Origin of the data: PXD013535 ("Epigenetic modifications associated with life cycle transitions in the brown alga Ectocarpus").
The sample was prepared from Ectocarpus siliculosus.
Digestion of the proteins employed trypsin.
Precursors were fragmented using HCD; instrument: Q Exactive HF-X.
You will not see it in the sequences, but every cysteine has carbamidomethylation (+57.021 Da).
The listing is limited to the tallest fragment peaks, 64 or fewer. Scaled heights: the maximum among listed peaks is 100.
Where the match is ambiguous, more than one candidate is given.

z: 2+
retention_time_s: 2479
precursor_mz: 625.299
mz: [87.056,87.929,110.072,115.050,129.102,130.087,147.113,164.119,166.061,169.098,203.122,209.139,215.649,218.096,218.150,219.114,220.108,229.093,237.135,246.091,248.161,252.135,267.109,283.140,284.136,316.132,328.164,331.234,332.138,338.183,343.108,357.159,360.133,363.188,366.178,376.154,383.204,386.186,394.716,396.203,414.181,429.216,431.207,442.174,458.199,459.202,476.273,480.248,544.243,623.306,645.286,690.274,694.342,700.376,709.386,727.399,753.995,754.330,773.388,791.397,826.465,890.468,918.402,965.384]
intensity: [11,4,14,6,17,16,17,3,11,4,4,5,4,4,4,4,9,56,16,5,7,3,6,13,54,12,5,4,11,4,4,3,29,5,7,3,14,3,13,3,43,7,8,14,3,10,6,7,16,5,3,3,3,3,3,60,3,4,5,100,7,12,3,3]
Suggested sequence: GGNMVPAM(+15.99)IDTK
Probability correct: 0.99
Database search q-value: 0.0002; From protein: Manganese stabilising protein (PsbO, D8LG03); Location: 136-147; Observed mass: 1248.583 Da
Fragment matches: 87.056 -> a2 | 115.050 -> b2 | 129.102 -> y1-H2O | 130.087 -> y1-NH3 | 147.113 -> y1 | 169.098 -> internal PA | 218.096 -> internal NM-CO | 229.093 -> b3 | 246.091 -> internal NM | 248.161 -> y2 | 316.132 -> internal PAM(+15.99) | 332.138 -> a4 | 343.108 -> b4-NH3 | 360.133 -> b4 | 363.188 -> y3 | 376.154 -> internal M(+15.99)ID | 396.203 -> y7++ | 429.216 -> internal PAM(+15.99)I | 431.207 -> a5 | 442.174 -> b5-NH3 | 459.202 -> b5 | 476.273 -> y4 | 544.243 -> internal PAM(+15.99)ID | 623.306 -> y5 | 694.342 -> y6 | 727.399 -> y7-CH4SO | 773.388 -> y7-H2O | 791.397 -> y7 | 826.465 -> y8-CH4SO | 890.468 -> y8